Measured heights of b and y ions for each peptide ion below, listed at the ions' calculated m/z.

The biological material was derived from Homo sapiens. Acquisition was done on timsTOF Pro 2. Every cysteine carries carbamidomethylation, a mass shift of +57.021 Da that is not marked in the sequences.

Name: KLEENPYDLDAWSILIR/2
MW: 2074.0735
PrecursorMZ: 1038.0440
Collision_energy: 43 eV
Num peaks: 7
401.287 84 y3
500.271 45 b4
614.314 52 b5
787.482 55 y6
973.547 93 y8
1217.568 100 b10
1461.774 100 y12

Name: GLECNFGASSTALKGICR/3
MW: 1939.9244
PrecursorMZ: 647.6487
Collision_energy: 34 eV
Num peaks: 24
300.155 44 b3
335.150 64 y2
409.239 67 y7++
448.234 84 y3
459.763 81 y8++
503.279 47 y9++
505.255 78 y4
546.795 37 y10++
582.314 36 y11++
610.824 73 y12++
633.350 84 y5
684.359 100 y13++
721.297 92 b6
741.380 32 y14++
746.434 84 y6
817.471 53 y7
885.917 36 y16++
918.519 86 y8
1005.551 56 y9
1092.583 14 y10
1163.620 44 y11
1220.642 37 y12
1367.710 33 y13
1481.753 14 y14

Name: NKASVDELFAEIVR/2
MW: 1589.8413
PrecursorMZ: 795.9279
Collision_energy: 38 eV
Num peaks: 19
243.145 36 b2
314.182 12 b3
387.271 39 y3
401.214 57 b4
500.283 87 b5
516.314 47 y4
587.351 100 y5
615.310 57 b6
734.420 57 y6
744.352 52 b7
847.504 39 y7
857.436 50 b8
976.546 50 y8
1004.505 28 b9
1091.573 74 y9
1190.642 12 y10
1277.674 39 y11
1317.668 11 b12
1348.711 87 y12

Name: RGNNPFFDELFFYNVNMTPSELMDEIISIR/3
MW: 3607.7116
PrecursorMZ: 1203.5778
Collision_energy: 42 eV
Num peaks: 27
375.235 33 y3
488.319 38 y4
539.241 15 b9++
601.403 17 y5
730.446 33 y6
742.852 17 b12++
752.390 94 y13++
817.910 94 y14++
845.473 71 y7
874.932 100 y15++
881.405 39 b14++
930.939 38 b15++
976.513 35 y8
981.487 59 y17++
987.960 86 b16++
1053.481 30 b17++
1104.004 74 b18++
1136.553 56 y19++
1190.559 33 b10
1218.640 70 y10
1260.568 17 b21++
1305.672 36 y11
1337.627 21 b11
1382.630 15 b23++
1402.725 15 y12
1484.696 15 b12
1503.772 59 y13

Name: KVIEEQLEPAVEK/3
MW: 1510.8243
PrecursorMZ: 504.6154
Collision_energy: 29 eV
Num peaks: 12
276.155 37 y2
341.255 24 b3
364.203 17 b6++
375.224 27 y3
446.261 26 y4
470.297 20 b4
543.314 100 y5
599.340 15 b5
672.356 16 y6
727.398 82 b6
785.440 25 y7
840.483 7 b7

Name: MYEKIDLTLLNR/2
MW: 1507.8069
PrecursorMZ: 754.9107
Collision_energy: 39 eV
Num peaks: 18
289.162 13 y2
295.111 8 b2
402.246 19 y3
424.154 16 b3
515.330 16 y4
552.249 9 b4
616.378 18 y5
665.333 11 b5
729.462 21 y6
780.360 13 b6
844.489 100 y7
893.444 7 b7
957.573 51 y8
994.491 3 b8
1085.668 20 y9
1107.575 3 b9
1214.710 15 y10
1377.774 6 y11

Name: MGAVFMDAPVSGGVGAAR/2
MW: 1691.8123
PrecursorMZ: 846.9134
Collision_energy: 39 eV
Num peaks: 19
260.106 21 b3
359.175 55 b4
374.215 32 y4
506.243 50 b5
530.305 27 y6
587.326 6 y7
637.284 38 b6
674.358 60 y8
752.311 17 b7
773.426 27 y9
823.348 31 b8
870.479 100 y10
920.400 25 b9
941.516 65 y11
1056.543 31 y12
1106.501 7 b11
1163.522 13 b12
1187.584 48 y13
1334.652 25 y14

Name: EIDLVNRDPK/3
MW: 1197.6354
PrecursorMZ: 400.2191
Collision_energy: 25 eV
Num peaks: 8
244.166 89 y2
359.193 24 y3
421.248 83 y7++
515.294 64 y4
535.304 43 y9++
629.337 100 y5
728.405 46 y6
841.489 51 y7